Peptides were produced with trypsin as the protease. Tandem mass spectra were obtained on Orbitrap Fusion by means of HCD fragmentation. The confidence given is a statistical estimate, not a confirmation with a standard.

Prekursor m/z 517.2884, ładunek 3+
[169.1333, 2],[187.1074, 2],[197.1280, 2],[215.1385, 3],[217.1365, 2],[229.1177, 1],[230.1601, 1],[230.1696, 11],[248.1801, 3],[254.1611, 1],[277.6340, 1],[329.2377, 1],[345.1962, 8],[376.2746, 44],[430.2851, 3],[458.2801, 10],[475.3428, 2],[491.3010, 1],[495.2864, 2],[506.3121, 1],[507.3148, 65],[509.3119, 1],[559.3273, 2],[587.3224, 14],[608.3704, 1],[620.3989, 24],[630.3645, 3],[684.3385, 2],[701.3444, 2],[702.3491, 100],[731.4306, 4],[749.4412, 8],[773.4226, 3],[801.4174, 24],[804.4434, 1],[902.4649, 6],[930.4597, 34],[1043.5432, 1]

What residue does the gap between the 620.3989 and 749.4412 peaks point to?
Measured gap 129.0423 versus residue mass 129.0426: a match to glutamate (E).

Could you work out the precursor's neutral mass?
It is 1548.843 Da, since (m/z − 1.00728) × 3 gives that value.

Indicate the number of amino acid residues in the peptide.
9 residues long.

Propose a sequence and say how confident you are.
(+229.16)-DIEDVEIMK(+229.16) [0.99]

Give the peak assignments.
702.3491 -> b4, 507.3148 -> y2, 376.2746 -> y1, 930.4597 -> b6, 801.4174 -> b5, 620.3989 -> y3, 587.3224 -> b3, 230.1696 -> cleaved tag, 458.2801 -> b2, 345.1962 -> b1, 749.4412 -> y4, 902.4649 -> a6, 731.4306 -> y4-H2O, 773.4226 -> a5, 430.2851 -> a2, 559.3273 -> a3, 684.3385 -> b4-H2O, 254.1611 -> y2 2+, 229.1177 -> int(VE), 1043.5432 -> b7

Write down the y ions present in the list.
y1, y2, y3 and y4.